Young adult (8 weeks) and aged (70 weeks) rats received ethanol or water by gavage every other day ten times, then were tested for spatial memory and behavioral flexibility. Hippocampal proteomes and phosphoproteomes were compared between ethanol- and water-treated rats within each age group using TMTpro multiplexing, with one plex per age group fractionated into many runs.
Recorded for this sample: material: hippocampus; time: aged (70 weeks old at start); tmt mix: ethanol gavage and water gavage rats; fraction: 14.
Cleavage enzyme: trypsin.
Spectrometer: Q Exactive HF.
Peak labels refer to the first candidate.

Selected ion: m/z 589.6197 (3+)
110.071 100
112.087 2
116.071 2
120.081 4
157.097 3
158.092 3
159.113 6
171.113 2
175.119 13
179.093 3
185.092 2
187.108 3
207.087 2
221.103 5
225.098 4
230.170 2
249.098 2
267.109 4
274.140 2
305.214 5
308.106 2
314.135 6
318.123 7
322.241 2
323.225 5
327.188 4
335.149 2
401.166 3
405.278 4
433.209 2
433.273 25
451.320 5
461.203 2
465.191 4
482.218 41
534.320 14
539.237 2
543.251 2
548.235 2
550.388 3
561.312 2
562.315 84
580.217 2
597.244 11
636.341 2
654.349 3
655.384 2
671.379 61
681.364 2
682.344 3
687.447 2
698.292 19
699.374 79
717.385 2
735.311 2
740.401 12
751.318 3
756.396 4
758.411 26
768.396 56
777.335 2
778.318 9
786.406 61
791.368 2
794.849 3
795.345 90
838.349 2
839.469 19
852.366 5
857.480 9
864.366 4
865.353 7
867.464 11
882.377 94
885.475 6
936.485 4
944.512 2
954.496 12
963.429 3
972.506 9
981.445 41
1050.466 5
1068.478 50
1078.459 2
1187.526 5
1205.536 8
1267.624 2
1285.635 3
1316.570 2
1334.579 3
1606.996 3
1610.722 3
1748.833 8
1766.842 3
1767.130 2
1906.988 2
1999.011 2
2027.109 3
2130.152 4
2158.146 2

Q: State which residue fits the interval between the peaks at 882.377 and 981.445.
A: Subtraction gives 99.068, which matches the residue mass of valine (V) (99.068).

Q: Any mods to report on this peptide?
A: Yes, record a TMTpro tag on the N-terminus and carbamidomethylation on C11.

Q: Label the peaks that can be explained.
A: 175.119: y1 +R, 335.149: y2 +C(cam), 482.218: y3 +F, 597.244: y4 +D, 698.292: y5 +T, 795.345: y6 +P, 882.377: y7 +S, 981.445: y8 +V, 1068.478: y9 +S, 1205.536: y10 +H, 1334.579: y11 +E, 433.273: b1 +(tmtpro)-Q, 562.315: b2 +E, 699.374: b3 +H, 786.406: b4 +S, 885.475: b5 +V, 972.506: b6 +S, 1285.635: b9 +PTD, 158.092: y1-NH3, 318.123: y2-NH3, 465.191: y3-NH3, 580.217: y4-NH3, 777.335: y6-H2O, 778.318: y6-NH3, 864.366: y7-H2O, 865.353: y7-NH3, 963.429: y8-H2O, 1050.466: y9-H2O, 1187.526: y10-H2O, 1316.570: y11-H2O, 681.364: b3-H2O, 682.344: b3-NH3, 768.396: b4-H2O, 867.464: b5-H2O, 954.496: b6-H2O, 1267.624: b9-H2O, 405.278: a1, 534.320: a2, 671.379: a3, 758.411: a4, 857.480: a5, 944.512: a6, 1766.842: p, 157.097: internal SP-CO, 159.113: internal SV-CO, 185.092: internal SP, 187.108: internal SV, 207.087: internal HS-H2O, 225.098: internal HS, 249.098: internal EH-H2O, 267.109: internal EH, 274.140: internal SVS, 308.106: internal FC(cam), 314.135: internal PTD, 401.166: internal SPTD, 461.203: internal PTDF, 110.071: immonium H, 112.087: immonium R-NH3, 120.081: immonium F, 305.214: cleaved tag

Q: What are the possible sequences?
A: (tmtpro)-QEHSVSPTDFC(cam)R
Probability: 99%